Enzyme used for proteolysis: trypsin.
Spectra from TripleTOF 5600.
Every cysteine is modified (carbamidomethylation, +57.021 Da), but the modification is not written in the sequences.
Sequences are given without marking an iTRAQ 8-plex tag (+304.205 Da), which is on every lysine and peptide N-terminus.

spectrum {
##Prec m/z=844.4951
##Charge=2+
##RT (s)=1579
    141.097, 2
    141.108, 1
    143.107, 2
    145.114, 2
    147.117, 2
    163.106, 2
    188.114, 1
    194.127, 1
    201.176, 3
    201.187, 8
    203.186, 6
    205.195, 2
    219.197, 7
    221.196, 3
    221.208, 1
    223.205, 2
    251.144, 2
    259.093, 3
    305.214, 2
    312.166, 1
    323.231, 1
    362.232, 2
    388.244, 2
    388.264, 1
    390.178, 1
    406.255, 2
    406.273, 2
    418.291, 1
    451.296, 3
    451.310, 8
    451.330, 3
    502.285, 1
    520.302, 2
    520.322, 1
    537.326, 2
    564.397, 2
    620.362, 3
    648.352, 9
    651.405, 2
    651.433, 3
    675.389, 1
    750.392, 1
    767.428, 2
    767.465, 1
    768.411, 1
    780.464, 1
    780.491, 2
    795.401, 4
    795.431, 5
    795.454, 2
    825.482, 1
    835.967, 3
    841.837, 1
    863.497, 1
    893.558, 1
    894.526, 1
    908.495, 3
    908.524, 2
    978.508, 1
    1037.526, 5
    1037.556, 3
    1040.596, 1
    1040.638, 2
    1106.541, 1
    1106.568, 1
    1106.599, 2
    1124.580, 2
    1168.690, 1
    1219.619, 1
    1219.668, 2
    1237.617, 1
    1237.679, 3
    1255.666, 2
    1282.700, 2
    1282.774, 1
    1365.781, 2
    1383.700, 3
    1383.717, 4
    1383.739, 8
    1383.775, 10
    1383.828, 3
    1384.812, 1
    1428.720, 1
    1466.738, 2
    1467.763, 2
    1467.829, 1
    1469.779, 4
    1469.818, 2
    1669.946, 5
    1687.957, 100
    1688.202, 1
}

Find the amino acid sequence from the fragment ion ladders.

A neutral mass of 1686.976 Da follows from the precursor at m/z 844.4951 with charge 2+.

Beginning at water plus a proton (19.018), read the y ions from the C-terminus:
y1 451.310: +432.292 = K(+304.21)
y2 564.397: +113.087 = L/I
y3 651.433: +87.036 = S
y4 780.464: +129.031 = E
y5 893.558: +113.094 = L/I
y6 1040.638: +147.080 = F
y7 1168.690: +128.052 = Q
From the last y ion up to MH+: 519.29 = tentatively N + T, or Q + S, after taking off the terminal +304.21, order unknown

b ions, from the N-terminus, starting at a proton (1.007):
b1 406.255: +405.248 = T with the terminal +304.21
b2 520.302: +114.047 = N
b3 648.352: +128.050 = Q
b4 795.431: +147.079 = F
b5 908.524: +113.093 = L/I
b6 1037.556: +129.032 = E
b7 1124.580: +87.024 = S
b8 1237.679: +113.099 = L/I
Between the last b ion and the whole peptide (MH+ - H2O): 432.29 = K(+304.21)

We match the spectrum to TNQFLESLK, calculated mass 1686.977 Da. The ladders do not distinguish L from I.

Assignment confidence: secure, 99%
Fragment matches: 451.310 -> y1 +K | 564.397 -> y2 +L | 651.433 -> y3 +S | 780.464 -> y4 +E | 893.558 -> y5 +L | 1040.638 -> y6 +F | 1168.690 -> y7 +Q | 406.255 -> b1 +T | 520.302 -> b2 +N | 648.352 -> b3 +Q | 795.431 -> b4 +F | 908.524 -> b5 +L | 1037.556 -> b6 +E | 1124.580 -> b7 +S | 1237.679 -> b8 +L | 502.285 -> b2-H2O | 1106.568 -> b7-H2O | 1219.668 -> b8-H2O | 620.362 -> a3 | 767.428 -> a4 | 835.967 -> p-NH3++ | 305.214 -> tag ion